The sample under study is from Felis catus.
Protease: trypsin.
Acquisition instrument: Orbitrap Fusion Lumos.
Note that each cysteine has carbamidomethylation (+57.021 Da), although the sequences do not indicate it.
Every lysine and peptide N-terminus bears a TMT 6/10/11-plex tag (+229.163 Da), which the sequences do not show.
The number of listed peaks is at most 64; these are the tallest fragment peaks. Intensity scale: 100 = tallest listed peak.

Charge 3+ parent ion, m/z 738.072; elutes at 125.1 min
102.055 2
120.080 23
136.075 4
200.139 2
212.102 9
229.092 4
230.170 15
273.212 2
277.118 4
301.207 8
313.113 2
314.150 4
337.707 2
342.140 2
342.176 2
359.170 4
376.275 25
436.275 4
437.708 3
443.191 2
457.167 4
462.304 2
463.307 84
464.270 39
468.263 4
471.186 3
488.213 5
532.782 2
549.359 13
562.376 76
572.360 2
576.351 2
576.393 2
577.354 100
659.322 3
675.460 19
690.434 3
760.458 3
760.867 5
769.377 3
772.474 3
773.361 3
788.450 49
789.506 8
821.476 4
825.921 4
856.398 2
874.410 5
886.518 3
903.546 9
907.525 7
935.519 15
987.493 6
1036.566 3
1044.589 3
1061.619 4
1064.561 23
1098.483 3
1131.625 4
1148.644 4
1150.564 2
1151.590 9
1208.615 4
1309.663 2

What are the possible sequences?
AYIPNFESGTNNLVSK (prob. 0.99)

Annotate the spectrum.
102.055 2 imm E
120.080 23 imm F
136.075 4 imm Y
200.139 2 unassigned
212.102 9 int(PN)
229.092 4 int(NN)
230.170 15 tag ion
273.212 2 a1
277.118 4 int(FE)
301.207 8 b1
313.113 2 unassigned
314.150 4 unassigned
337.707 2 unassigned
342.140 2 unassigned
342.176 2 int(NNL)
359.170 4 int(PNF)
376.275 25 y1
436.275 4 a2
437.708 3 unassigned
443.191 2 unassigned
457.167 4 unassigned
462.304 2 unassigned
463.307 84 y2
464.270 39 b2
468.263 4 unassigned
471.186 3 unassigned
488.213 5 int(PNFE)
532.782 2 unassigned
549.359 13 a3
562.376 76 y3
572.360 2 unassigned
576.351 2 unassigned
576.393 2 unassigned
577.354 100 b3
659.322 3 unassigned
675.460 19 y4
690.434 3 unassigned
760.458 3 a5
760.867 5 unassigned
769.377 3 unassigned
772.474 3 y5-NH3
773.361 3 unassigned
788.450 49 b5
789.506 8 y5
821.476 4 unassigned
825.921 4 unassigned
856.398 2 unassigned
874.410 5 unassigned
886.518 3 y6-NH3
903.546 9 y6
907.525 7 a6
935.519 15 b6
987.493 6 unassigned
1036.566 3 a7
1044.589 3 y8-NH3
1061.619 4 y8
1064.561 23 b7
1098.483 3 unassigned
1131.625 4 y9-NH3
1148.644 4 y9
1150.564 2 unassigned
1151.590 9 b8
1208.615 4 b9
1309.663 2 b10

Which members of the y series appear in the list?
y1, y2, y3, y4, y5, y6, y8 and y9.